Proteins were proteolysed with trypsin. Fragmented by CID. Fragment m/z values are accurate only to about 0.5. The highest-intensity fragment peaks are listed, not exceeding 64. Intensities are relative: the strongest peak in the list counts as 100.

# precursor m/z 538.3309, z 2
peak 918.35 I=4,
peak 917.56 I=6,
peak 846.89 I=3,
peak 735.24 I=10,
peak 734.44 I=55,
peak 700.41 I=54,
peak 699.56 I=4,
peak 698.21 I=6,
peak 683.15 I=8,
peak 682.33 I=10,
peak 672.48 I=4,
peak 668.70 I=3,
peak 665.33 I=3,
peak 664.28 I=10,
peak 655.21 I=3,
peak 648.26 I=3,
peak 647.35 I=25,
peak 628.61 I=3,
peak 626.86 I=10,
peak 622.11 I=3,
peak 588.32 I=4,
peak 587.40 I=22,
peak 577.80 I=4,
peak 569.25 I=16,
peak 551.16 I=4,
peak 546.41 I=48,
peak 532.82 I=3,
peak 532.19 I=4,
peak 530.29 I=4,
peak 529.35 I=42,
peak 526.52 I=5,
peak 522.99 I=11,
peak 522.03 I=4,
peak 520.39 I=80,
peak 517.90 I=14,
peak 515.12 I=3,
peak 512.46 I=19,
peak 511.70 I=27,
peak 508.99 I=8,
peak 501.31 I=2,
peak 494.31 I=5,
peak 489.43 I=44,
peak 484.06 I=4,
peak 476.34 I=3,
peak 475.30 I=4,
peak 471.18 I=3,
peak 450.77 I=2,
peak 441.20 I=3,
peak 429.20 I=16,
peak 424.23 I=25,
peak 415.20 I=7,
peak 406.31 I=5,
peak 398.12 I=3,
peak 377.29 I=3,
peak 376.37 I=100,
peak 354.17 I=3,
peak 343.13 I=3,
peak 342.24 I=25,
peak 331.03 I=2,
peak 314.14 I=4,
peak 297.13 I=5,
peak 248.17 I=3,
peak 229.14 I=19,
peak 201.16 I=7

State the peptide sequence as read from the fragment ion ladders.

The neutral mass calculated from the precursor m/z 538.3309 and charge 2+ is 1074.647 Da.

y ladder, starting at 19.018 for water plus a proton, read from the C-terminus:
y1 376.37: +357.35 = K(+229.16)
y2 489.43: +113.06 = L/I
y3 546.41: +56.98 = G
y4 647.35: +100.94 = T
y5 734.44: +87.09 = S
From the final y ion to the whole peptide (MH+): 341.21 = a gap, left open

b fragments, read from the N-terminus, starting with one proton (1.007):
b2 229.14: +228.13 = a gap that could be D + L/I, or E + V, or M + P, or N + N
b3 342.24: +113.10 = L/I
b4 429.20: +86.96 = S
b6 587.40: +158.20 = a gap that could be A + S, or G + T
b7 700.41: +113.01 = L/I
What is left from the last b ion to MH+ less water: 357.23 = K(+229.16)

Result: {228.13}LSTGLK(+229.16), incomplete where a mass is shown. L = Leu or Ile.

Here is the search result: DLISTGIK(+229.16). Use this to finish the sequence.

The gap of 228.13 is DL, calculated 228.111.
Peptide mass: 1074.649 Da (calculated).

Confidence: almost certain, 99%
Interpreted peaks: a2+ (201.16); b2+ (229.14); a3+ (314.14); b3+ (342.24); y1+ (376.37); y1+ iso1 (377.29); y6++ (424.23); b4+ (429.20); y2+ (489.43); parent-H2O++ (529.35); y3+ (546.41); b6-H2O+ (569.25); b6+ (587.40); b6+ iso1 (588.32); y4+ (647.35); y4+ iso1 (648.26); b7-H2O+ (682.33); b7+ (700.41); y5+ (734.44)